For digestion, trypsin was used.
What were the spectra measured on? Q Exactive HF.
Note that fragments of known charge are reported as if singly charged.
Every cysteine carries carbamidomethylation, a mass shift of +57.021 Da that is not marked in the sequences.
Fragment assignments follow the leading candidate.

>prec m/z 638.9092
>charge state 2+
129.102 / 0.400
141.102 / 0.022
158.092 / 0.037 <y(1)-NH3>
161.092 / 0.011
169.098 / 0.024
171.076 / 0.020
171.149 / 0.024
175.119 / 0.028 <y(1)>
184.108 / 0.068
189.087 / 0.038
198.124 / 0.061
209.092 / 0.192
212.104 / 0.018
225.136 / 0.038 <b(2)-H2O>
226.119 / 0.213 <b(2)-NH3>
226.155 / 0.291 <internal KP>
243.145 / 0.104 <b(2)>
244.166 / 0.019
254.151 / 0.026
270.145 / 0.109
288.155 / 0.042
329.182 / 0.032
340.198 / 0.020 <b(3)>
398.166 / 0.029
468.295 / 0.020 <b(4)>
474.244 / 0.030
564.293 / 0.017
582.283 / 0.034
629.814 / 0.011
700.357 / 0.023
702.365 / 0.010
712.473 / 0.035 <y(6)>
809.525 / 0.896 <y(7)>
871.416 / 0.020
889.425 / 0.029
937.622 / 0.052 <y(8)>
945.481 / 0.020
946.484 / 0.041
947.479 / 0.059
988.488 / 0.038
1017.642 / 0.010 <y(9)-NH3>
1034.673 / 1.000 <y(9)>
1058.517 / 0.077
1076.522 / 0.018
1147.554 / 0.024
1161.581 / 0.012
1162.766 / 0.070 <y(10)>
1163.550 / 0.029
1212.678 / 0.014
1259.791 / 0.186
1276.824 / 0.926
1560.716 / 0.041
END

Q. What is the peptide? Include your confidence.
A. NKPKPPIIITR
Match confidence: very strong, 99%

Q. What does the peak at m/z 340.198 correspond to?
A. Ion b(3) is the peak at m/z 340.198: the first 3 residues (NKP), charge 1+.

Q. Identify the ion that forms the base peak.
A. Peak at m/z 1034.673, assigned y(9): the last 9 residues (PKPPIIITR), charge 1+.

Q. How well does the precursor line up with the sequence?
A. With a calculated m/z of 638.9086, the error comes to +0.9 ppm.

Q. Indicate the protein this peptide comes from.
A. AT-hook motif nuclear-localized protein 22 (AHL22, O22130), residues 100 to 110 (other genes whose proteins hold it: 3).